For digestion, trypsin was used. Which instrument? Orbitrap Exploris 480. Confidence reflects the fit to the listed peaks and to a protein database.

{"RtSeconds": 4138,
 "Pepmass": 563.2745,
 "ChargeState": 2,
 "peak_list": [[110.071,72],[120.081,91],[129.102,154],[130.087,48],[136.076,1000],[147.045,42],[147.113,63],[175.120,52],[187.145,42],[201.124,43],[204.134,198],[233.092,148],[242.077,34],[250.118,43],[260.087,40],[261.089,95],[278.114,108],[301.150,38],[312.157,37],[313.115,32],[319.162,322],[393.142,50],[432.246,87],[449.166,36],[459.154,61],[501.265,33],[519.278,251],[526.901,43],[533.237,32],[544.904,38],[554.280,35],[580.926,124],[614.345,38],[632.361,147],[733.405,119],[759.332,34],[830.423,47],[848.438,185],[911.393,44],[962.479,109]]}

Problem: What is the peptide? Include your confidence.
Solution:
* YNDTISLN(+0.98)GK, 0.99

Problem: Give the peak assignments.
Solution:
136.076,Imm-Y
319.162,y3
519.278,y5
204.134,y2
848.438,y8
129.102,y1-H2O
632.361,y6
733.405,y7
962.479,y9
278.114,b2
261.089,b2-NH3
432.246,y4
147.113,y1
393.142,b3
130.087,y1-NH3
830.423,y8-H2O
250.118,a2
201.124,int(IS)
301.150,y3-H2O
501.265,y5-H2O

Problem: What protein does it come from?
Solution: Pentamidine resistance factor, mitochondrial (PNT1, P38969), residues 386 to 395.

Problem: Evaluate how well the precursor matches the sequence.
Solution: Since the calculated m/z is 563.2748, the error works out to -0.5 ppm.

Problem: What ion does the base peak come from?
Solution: The ion observed at m/z 136.076 is Imm-Y. It represents the immonium ion of tyrosine.